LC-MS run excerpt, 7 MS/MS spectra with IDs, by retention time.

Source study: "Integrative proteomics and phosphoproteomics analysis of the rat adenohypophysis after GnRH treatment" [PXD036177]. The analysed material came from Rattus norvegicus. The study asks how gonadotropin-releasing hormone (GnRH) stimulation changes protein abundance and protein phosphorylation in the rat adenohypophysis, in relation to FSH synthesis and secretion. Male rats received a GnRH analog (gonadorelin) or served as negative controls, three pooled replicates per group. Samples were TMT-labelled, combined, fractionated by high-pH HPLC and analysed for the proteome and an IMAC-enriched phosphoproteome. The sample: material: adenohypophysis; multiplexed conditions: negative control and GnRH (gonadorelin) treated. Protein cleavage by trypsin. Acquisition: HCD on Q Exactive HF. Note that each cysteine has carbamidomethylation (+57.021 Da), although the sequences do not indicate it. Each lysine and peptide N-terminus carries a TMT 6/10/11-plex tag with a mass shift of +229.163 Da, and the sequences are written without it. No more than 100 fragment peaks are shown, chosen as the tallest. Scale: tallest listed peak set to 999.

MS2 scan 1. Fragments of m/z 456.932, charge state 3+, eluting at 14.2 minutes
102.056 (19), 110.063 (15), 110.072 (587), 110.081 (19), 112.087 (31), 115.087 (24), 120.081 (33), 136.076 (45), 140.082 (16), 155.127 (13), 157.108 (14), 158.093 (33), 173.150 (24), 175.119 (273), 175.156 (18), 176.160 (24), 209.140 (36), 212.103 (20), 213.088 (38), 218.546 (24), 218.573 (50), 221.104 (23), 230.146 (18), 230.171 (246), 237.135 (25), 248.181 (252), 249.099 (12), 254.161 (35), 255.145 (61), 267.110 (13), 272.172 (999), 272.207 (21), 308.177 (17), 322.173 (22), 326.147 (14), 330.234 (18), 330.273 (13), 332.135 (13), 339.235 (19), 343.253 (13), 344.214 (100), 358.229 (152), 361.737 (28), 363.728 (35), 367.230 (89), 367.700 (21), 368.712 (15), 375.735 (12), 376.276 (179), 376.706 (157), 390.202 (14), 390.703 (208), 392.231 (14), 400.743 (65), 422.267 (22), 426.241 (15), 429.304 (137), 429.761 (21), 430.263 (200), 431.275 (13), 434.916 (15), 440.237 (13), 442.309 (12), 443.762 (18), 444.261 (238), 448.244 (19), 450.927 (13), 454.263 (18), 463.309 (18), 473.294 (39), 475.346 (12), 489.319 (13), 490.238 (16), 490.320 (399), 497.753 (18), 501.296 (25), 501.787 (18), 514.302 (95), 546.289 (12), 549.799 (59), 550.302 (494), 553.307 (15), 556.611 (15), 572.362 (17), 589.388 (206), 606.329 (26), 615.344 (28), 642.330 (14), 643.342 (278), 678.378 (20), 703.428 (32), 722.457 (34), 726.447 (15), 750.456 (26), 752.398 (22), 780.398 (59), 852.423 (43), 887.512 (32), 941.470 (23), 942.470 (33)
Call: HFEHVNK
Confidence: confident, 99%
Bond coverage: 6 of 6 | Precursor neutral mass: 1367.774 Da
Fragment annotation: immonium E (102.056), immonium H (110.072), immonium F (120.081), whole tag (230.171), b3^2+ (322.173), a1 (339.235), y4^2+ (363.728), b1 (367.230), y1 (376.276), b4^2+ (390.703), b5^2+ (440.237), precursor-H2O^3+ (450.927), y2-NH3 (473.294), y2 (490.320), y6^2+ (501.787), b2 (514.302), y3-NH3 (572.362), y3 (589.388), a3 (615.344), b3 (643.342), y4 (726.447), b4 (780.398)

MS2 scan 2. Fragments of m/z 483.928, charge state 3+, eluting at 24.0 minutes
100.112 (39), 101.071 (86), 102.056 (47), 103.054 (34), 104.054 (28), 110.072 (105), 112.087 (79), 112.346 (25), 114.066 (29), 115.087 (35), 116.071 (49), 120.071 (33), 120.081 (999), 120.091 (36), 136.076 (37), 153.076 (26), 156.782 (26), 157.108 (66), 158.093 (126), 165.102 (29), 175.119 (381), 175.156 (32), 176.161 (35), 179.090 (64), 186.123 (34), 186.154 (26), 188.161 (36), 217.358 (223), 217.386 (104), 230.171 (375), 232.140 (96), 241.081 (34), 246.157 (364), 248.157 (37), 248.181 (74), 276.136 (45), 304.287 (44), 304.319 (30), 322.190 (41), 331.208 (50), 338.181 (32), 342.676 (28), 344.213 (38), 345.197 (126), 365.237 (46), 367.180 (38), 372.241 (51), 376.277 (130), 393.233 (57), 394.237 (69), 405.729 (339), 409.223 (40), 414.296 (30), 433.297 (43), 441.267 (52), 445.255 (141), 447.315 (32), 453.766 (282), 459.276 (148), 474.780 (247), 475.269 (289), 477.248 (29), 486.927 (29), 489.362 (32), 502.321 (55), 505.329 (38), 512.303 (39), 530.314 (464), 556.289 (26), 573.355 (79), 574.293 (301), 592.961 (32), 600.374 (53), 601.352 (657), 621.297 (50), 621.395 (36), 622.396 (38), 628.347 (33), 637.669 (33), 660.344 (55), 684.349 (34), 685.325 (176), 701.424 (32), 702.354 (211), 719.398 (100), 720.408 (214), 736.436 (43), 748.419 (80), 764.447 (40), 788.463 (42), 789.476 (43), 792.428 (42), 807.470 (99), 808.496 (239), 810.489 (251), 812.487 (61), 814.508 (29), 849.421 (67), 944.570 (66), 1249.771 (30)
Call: AASAAFQENVGR
Confidence: confident, 99%
Bond coverage: 10 of 11 | Precursor neutral mass: 1448.762 Da
Fragment annotation: immonium Q (101.071), immonium E (102.056), immonium R-NH3 (112.087), immonium F (120.081), y1-H2O (157.108), y1-NH3 (158.093), y1 (175.119), whole tag (230.171), y2 (232.140), internal-FQ (276.136), y3 (331.208), y6-H2O^2+ (342.676), b2 (372.241), b3-H2O (441.267), y4 (445.255), b3 (459.276), a4 (502.321), b4-H2O (512.303), b4 (530.314), y5-H2O (556.289), a5 (573.355), y5 (574.293), b5 (601.352), y6-NH3 (685.325), y6 (702.354), b6 (748.419), y7 (849.421)

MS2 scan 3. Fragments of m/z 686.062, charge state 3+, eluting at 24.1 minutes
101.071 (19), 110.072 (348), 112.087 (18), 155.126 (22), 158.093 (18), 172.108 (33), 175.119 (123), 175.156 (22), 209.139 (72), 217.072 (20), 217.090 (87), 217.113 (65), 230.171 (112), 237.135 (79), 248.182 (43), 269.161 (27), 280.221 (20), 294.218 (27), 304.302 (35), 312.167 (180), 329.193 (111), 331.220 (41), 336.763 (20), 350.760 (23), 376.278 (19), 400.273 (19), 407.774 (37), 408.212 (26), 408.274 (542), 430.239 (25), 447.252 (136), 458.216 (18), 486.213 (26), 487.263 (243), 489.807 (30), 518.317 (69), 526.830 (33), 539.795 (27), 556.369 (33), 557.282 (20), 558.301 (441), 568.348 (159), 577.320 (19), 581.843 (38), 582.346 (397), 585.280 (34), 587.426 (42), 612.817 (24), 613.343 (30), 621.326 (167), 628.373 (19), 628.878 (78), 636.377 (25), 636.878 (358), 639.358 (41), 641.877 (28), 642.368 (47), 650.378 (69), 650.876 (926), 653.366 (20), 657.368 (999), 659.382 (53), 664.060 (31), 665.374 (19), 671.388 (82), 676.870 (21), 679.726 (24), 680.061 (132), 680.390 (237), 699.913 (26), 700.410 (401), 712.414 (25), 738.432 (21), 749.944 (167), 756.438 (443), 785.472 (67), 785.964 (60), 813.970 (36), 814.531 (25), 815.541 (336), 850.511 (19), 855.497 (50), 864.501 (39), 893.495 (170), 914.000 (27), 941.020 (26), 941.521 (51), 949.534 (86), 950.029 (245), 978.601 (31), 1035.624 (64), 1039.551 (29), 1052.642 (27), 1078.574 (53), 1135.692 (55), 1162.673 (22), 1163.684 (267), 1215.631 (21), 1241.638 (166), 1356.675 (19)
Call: KLDYGQHVVAGTPGR
Confidence: confident, 99%
Bond coverage: 13 of 14 | Protein match: Eukaryotic initiation factor 4A-III (Eif4a3, Q3B8Q2) | Position in protein: 152-166 | Precursor neutral mass: 2055.164 Da
Fragment annotation: immonium Q (101.071), immonium H (110.072), immonium R-NH3 (112.087), y1-NH3 (158.093), y1 (175.119), internal-HV-CO (209.139), whole tag (230.171), internal-HV (237.135), b1^2+ (294.218), y3-NH3 (312.167), y3 (329.193), b2^2+ (350.760), b3^2+ (408.274), y4 (430.239), y9^2+ (447.252), internal-YGQH (486.213), y5 (487.263), b4^2+ (489.807), b5^2+ (518.317), y11^2+ (539.795), y6 (558.301), b6^2+ (582.346), b1 (587.426), y12-NH3^2+ (612.817), y12^2+ (621.326), y7-H2O (639.358), b7-NH3^2+ (642.368), b7^2+ (650.876), y7 (657.368), precursor-H2O^3+ (680.061), precursor-NH3^3+ (680.390), b8^2+ (700.410), y8-H2O (738.432), b9^2+ (749.944), y8 (756.438), b11^2+ (813.970), b3 (815.541), b12-H2O^2+ (855.497), b12^2+ (864.501), y9 (893.495), b4 (978.601), b5 (1035.624), y11 (1078.574), a6 (1135.692), b6 (1163.684), y12 (1241.638), y13 (1356.675)

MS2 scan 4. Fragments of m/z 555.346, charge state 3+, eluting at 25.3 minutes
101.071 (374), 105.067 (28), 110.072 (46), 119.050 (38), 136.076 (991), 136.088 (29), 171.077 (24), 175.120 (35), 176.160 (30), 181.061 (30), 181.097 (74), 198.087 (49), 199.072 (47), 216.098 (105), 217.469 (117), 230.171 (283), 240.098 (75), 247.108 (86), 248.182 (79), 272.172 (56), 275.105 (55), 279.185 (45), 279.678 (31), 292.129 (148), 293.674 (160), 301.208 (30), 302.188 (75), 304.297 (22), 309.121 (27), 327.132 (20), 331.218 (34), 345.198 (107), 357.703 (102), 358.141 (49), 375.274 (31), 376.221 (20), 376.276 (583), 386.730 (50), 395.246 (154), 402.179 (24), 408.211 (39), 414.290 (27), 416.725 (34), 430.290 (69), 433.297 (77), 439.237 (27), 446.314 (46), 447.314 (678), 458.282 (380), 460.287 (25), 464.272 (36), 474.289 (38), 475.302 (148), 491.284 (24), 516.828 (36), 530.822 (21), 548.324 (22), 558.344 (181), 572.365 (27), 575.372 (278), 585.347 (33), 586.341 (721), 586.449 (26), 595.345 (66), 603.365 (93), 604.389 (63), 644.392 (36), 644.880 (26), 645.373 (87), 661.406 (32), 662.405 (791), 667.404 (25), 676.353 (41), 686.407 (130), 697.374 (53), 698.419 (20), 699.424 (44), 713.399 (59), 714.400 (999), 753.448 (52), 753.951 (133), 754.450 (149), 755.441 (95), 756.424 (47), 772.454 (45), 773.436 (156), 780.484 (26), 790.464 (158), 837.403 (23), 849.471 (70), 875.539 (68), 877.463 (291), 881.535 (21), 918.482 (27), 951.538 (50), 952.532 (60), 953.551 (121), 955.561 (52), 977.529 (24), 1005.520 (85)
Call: KSDASLEVK
Confidence: probable, 85%
Bond coverage: 5 of 8 | Protein match: MAP7 domain-containing protein 2 (Map7d2, D4A4L4) | Position in protein: 584-592 | Precursor neutral mass: 1663.016 Da
Fragment annotation: whole tag (230.171), y1 (376.276), b3-NH3^2+ (386.730), b3^2+ (395.246), b5^2+ (474.289), b6^2+ (530.822), b7-H2O^2+ (586.341), b7^2+ (595.345), y3 (604.389), b8^2+ (644.880), b3-NH3 (772.454), y6 (875.539)

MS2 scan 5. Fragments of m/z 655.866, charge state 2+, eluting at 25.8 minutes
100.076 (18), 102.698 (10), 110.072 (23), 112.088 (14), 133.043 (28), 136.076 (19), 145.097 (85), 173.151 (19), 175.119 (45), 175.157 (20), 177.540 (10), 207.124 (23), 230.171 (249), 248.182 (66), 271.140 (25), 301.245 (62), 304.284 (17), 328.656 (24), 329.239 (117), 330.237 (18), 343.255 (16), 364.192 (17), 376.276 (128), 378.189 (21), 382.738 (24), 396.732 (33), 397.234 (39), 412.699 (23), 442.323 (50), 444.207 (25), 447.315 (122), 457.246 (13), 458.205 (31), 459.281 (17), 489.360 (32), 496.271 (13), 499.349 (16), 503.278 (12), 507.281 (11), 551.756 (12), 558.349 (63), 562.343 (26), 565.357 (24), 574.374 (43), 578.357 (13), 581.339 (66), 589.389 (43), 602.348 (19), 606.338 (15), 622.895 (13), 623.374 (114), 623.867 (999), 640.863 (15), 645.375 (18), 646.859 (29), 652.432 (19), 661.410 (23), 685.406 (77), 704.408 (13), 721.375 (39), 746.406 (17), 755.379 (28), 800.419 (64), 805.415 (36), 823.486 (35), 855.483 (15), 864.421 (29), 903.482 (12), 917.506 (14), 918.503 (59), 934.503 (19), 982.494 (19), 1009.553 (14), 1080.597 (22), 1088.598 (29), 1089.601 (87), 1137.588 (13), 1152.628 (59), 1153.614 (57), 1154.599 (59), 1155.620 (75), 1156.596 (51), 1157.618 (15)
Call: VLCM(ox)DAK
Confidence: probable, 90%
Bond coverage: 6 of 6 | Protein match: Succinate--CoA ligase [ADP-forming] subunit beta, mitochondrial (Sucla2, F1LM47) | Position in protein: 253-259 | Precursor neutral mass: 1309.717 Da
Fragment annotation: immonium C(cam) (133.043), whole tag (230.171), a1 (301.245), b1 (329.239), y1 (376.276), b2 (442.323), y2 (447.315), y3 (562.343), b3 (602.348), precursor-CH4SO^2+ (623.867), y4-CH4SO (645.375), precursor-H2O^2+ (646.859), b5-CH4SO (800.419), y5-CH4SO (805.415), b5 (864.421), y6 (982.494)

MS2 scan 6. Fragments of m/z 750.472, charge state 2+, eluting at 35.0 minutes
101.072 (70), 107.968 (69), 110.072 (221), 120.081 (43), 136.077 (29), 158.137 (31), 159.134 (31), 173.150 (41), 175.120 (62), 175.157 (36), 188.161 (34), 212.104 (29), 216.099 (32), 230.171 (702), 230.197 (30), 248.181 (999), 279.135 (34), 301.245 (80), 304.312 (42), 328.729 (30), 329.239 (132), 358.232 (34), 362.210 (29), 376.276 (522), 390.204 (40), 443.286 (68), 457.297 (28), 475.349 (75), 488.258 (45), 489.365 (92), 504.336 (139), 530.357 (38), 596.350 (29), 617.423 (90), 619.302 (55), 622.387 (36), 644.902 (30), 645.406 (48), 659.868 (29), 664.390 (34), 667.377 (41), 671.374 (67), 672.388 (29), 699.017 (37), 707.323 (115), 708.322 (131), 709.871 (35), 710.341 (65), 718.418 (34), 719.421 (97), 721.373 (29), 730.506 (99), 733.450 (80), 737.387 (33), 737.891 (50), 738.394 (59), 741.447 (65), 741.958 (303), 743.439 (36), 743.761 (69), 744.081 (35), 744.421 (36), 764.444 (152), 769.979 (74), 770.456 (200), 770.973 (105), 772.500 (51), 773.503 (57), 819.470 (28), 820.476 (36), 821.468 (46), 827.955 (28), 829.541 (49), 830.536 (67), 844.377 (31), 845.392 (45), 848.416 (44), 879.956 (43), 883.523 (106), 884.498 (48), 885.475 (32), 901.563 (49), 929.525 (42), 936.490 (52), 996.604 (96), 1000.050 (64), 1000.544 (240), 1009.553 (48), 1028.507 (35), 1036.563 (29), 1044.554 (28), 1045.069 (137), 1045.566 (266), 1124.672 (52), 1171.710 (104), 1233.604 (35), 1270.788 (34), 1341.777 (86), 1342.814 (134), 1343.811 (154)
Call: VNNNVLIQK
Confidence: confident, 99%
Bond coverage: 7 of 8 | Protein match: Lysophospholipase D GDPD1 (Gdpd1, Q0VGK4) | Position in protein: 154-162 | Precursor neutral mass: 1498.929 Da
Fragment annotation: immonium Q (101.072), whole tag (230.171), a1 (301.245), b1 (329.239), y1 (376.276), b2 (443.286), y2 (504.336), y3 (617.423), b4 (671.374), y4 (730.506), precursor-NH3^2+ (741.958), b6 (883.523), b7 (996.604), b8 (1124.672), y8 (1171.710)

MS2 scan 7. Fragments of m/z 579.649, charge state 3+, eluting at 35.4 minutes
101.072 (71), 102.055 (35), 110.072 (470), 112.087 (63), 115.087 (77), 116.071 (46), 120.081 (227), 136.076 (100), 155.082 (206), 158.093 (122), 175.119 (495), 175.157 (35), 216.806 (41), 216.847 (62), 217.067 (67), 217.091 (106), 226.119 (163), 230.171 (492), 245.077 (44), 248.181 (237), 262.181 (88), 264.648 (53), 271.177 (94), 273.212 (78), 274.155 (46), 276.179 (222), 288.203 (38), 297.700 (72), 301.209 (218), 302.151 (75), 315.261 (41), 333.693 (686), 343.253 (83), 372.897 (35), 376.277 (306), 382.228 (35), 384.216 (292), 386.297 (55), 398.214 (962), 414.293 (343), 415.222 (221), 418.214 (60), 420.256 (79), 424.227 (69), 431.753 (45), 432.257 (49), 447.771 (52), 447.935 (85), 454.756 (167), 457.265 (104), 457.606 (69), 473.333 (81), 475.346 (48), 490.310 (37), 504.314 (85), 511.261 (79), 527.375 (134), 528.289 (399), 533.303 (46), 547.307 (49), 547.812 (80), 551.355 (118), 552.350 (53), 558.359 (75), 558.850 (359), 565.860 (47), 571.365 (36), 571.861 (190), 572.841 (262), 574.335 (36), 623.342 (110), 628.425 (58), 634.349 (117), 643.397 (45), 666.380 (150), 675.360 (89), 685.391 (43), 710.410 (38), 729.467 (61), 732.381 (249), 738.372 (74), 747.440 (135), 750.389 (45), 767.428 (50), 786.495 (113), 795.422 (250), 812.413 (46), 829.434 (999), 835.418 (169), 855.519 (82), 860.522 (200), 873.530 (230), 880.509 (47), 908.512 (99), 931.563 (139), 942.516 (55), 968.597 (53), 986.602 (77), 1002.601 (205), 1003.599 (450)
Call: LAHDELPGFPQQR
Confidence: confident, 99%
Bond coverage: 10 of 12 | Protein match: Spectrin alpha chain, erythrocytic 1 (Spta1, D4A678) | Position in protein: 1032-1044 | Precursor neutral mass: 1735.925 Da
Fragment annotation: immonium Q (101.072), immonium E (102.055), immonium H (110.072), immonium R-NH3 (112.087), immonium F (120.081), internal-PG (155.082), y1-NH3 (158.093), y1 (175.119), internal-PQ (226.119), whole tag (230.171), internal-DE (245.077), y4^2+ (264.648), b3^2+ (276.179), internal-PGF (302.151), a1 (315.261), b4^2+ (333.693), b1 (343.253), a2 (386.297), b5^2+ (398.214), b2 (414.293), y7^2+ (415.222), b6^2+ (454.756), y4-NH3 (511.261), y4 (528.289), b3 (551.355), b4 (666.380), y5 (675.360), y6 (732.381), a5 (767.428), b5 (795.422), y7-NH3 (812.413), y7 (829.434), a6 (880.509), b6 (908.512), y8 (942.516)